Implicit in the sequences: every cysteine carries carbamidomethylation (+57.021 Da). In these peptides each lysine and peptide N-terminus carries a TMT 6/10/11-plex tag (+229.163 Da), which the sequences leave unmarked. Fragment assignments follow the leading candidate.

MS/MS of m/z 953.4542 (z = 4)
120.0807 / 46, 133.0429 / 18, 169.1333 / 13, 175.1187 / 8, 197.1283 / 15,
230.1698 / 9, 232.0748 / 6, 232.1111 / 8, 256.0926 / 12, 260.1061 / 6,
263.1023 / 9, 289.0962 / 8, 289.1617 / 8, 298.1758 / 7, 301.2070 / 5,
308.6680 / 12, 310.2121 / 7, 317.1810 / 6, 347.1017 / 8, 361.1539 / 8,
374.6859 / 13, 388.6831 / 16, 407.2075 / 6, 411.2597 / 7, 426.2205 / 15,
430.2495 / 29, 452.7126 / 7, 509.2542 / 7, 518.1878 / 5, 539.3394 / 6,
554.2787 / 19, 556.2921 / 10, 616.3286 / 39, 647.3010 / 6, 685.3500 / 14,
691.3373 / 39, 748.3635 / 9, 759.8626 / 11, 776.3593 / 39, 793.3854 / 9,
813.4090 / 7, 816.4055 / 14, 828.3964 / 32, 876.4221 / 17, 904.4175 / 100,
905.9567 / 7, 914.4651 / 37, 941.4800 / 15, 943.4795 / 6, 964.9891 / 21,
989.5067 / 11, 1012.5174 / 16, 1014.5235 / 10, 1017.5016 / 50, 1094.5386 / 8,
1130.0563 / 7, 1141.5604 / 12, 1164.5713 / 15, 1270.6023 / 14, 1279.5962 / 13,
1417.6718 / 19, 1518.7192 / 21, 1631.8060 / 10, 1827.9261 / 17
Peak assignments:
175.1187 y1 +R
289.1617 y2 +N
426.2205 y3 +H
554.2787 y4 +Q
691.3373 y5 +H
828.3964 y6 +H
941.4800 y7 +L
1012.5174 y8 +A
1141.5604 y9 +E
1270.6023 y10 +E
1417.6718 y11 +F
1518.7192 y12 +T
759.8626 y12^2
1631.8060 y13 +L
816.4055 y13^2
1827.9261 y15 +PV
914.4651 y15^2
964.9891 y16^2 +T
1014.5235 y17^2 +V
1094.5386 y18^2 +C
1130.0563 y19^2 +A
301.2070 b1 +A
430.2495 b2 +E
616.3286 b3 +W
776.3593 b4 +C
904.4175 b5 +Q
1017.5016 b6 +I
1164.5713 b7 +F
1279.5962 b8 +D
905.9567 y15-17^2
748.3635 a4
876.4221 a5
989.5067 a6
169.1333 int PV-28
197.1283 int PV
232.0748 int AC
232.1111 int CV-28
260.1061 int CV
263.1023 int FD
289.0962 int CQ
298.1758 int VTP
310.2121 int PVL
347.1017 int DAC
361.1539 int CVT
411.2597 int TPVL
120.0807 F immonium
133.0429 C(cam) immonium
230.1698 cleaved tag
Plausible peptides:
- AEWCQIFDGTDACVTPVLTFEEALHHQHNR	firm
Modified residues: only the fixed ones
Share of listed intensity explained: 86%
Protein: Alpha-methylacyl-CoA racemase (Amacr, O09174)
Residues: 280-309
Neutral mass: 3809.788 Da

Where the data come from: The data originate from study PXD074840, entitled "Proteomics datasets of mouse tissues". The sample derives from Mus musculus. Conditions of this sample: strain: C57BL/6N; sex: male and female mixed in TMT set. Digestion enzyme: trypsin. The instrument in this experiment was Orbitrap Exploris 240; ions were fragmented by HCD.